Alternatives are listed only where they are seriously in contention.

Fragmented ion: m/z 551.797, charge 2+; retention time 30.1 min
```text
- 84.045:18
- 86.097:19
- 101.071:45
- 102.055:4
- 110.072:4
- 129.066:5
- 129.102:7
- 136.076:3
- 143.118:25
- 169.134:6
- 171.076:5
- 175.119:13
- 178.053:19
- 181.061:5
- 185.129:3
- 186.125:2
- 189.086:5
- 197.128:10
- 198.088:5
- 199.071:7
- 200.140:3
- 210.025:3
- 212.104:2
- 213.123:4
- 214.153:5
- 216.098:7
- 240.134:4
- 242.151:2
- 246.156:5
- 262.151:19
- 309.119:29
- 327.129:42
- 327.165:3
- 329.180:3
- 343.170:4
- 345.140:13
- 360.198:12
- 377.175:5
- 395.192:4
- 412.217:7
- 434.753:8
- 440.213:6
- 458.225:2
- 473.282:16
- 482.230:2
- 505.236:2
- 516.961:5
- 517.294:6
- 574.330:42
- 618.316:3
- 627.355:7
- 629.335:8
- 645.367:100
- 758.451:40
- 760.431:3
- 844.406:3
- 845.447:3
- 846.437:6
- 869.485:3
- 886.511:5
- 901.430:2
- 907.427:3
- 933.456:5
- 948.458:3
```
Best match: ESQIATLNAR
Posterior probability: 99%
Alternative assignments: none
Modified residues: none
Formula: C45H79N15O17
Calculated mass: 1101.5778 Da
Intensity explained: 66%
Bonds covered: 8 of 9
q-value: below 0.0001
Protein match: GGDEF domain-containing protein (RAM_42285, A0A9R0P604)
Residues: 375-384
Protein's organism: Amycolatopsis mediterranei
Order not shown by the fragments: E1-S2
Peak identities:
* 84.045 = imm. E-H2O
* 86.097 = imm. L/I
* 101.071 = imm. Q
* 102.055 = a_1
* 175.119 = y_1
* 185.129 = internal IA
* 189.086 = a_2
* 198.088 = internal SQ-H2O
* 199.071 = b_2-H2O
* 214.153 = internal QI-CO
* 216.098 = internal SQ
* 242.151 = internal QI
* 246.156 = y_2
* 327.129 = b_3-H2O
* 329.180 = internal SQI
* 343.170 = y_3-NH3
* 345.140 = b_3
* 360.198 = y_3
* 434.753 = y_8-H2O^2
* 440.213 = b_4-H2O
* 458.225 = b_4
* 473.282 = y_4
* 574.330 = y_5
* 627.355 = y_6-H2O
* 645.367 = y_6
* 758.451 = y_7
* 869.485 = y_8-NH3
* 886.511 = y_8

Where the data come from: This sample is of Amycolatopsis mediterranei S699 origin. Sample details: material: cells. Protease for the digest: trypsin. Acquisition was done on Q Exactive.